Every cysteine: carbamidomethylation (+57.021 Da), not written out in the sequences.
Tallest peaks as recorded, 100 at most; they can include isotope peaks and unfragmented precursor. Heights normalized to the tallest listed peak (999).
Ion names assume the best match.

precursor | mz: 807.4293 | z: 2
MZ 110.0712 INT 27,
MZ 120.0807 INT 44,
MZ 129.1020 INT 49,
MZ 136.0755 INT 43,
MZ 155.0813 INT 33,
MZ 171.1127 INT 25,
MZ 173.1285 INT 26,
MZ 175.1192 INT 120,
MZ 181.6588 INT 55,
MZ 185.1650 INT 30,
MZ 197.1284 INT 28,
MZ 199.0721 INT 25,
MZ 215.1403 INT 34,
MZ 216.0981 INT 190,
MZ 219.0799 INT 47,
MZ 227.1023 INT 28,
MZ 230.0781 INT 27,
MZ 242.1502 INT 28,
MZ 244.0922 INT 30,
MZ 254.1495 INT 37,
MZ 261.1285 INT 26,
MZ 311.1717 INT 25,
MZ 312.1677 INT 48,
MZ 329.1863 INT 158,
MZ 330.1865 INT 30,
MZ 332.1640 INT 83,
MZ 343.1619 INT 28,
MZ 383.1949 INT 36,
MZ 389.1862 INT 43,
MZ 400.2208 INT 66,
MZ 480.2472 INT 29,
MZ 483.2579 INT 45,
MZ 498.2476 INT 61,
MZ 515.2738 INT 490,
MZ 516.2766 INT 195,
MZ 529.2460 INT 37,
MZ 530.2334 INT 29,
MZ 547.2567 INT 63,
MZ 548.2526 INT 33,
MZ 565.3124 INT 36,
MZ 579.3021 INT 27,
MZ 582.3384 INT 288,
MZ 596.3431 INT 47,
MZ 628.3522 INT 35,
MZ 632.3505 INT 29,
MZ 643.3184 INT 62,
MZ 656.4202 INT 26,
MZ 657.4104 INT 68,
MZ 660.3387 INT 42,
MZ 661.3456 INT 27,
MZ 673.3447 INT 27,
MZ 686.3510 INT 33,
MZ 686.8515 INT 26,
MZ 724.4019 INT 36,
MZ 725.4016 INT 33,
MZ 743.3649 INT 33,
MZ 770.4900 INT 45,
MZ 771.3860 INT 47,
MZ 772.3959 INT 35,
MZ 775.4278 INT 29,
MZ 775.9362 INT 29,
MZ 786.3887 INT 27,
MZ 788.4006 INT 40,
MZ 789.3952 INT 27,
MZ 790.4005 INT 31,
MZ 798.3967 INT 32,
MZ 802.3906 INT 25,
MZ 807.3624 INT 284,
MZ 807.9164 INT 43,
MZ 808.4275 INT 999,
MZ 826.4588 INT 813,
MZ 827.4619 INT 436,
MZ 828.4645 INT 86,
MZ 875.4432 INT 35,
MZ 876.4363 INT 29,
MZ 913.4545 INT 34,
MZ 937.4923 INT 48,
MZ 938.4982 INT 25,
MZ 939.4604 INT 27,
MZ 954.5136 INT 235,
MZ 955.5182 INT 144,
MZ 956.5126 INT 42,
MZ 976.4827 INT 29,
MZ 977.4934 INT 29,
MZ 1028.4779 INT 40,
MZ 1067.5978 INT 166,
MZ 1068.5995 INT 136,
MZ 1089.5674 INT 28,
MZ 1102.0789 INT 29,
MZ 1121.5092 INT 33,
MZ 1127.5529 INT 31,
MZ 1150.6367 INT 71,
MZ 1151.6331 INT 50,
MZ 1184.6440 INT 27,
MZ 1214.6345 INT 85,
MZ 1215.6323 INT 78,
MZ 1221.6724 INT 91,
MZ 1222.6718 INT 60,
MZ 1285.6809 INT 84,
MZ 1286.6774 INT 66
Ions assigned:
175.12 y1
515.27 y4
628.35 y5
826.46 y7
954.51 y8
1067.60 y9
1214.63 y10
1285.68 y11
216.10 b2
329.19 b3
400.22 b4
547.26 b5
660.34 b6
788.40 b7
498.25 y4-17
937.49 y8-17
1150.64 y10-64
1221.67 y11-64
199.07 b2-17
311.17 b3-18
383.19 b4-17
483.26 b5-64
529.25 b5-18
530.23 b5-17
596.34 b6-64
643.32 b6-17
724.40 b7-64
775.43 precursor-64^2
155.08 internal PG
197.13 internal TI-18
215.14 internal TI
219.08 internal AM(+15.99)
242.15 internal LQ
261.13 internal M(+15.99)L
332.16 internal LAM(+15.99)
389.19 internal M(+15.99)LQ
330.19 b3+i
516.28 y4+i
661.35 b6+i
725.40 b7-64+i
775.94 precursor-64^2+i
827.46 y7+i
828.46 y7+2i
938.50 y8-17+i
955.52 y8+i
1068.60 y9+i
1151.63 y10-64+i
1215.63 y10+i
1222.67 y11-64+i
1286.68 y11+i
Top hit: TNLAM(+15.99)LQPTIPGWR
Certainty: 99%
Also possible: nothing close
PTMs: oxidation on M5; Molecular formula: C72H116N20O20S; Calculated mass: 1612.8395 Da; Precursor error: +2.8 ppm; Backbone bonds with an ion: 9 of 13; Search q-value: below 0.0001; Protein match: Phosphoenolpyruvate carboxykinase [GTP] (pckG, P9WIH3); Species: Mycobacterium tuberculosis

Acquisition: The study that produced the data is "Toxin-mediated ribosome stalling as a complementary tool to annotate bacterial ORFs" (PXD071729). The sample was taken from Mycobacterium tuberculosis H37Rv. The sample was digested using trypsin. Mass spectrometer: Orbitrap Eclipse.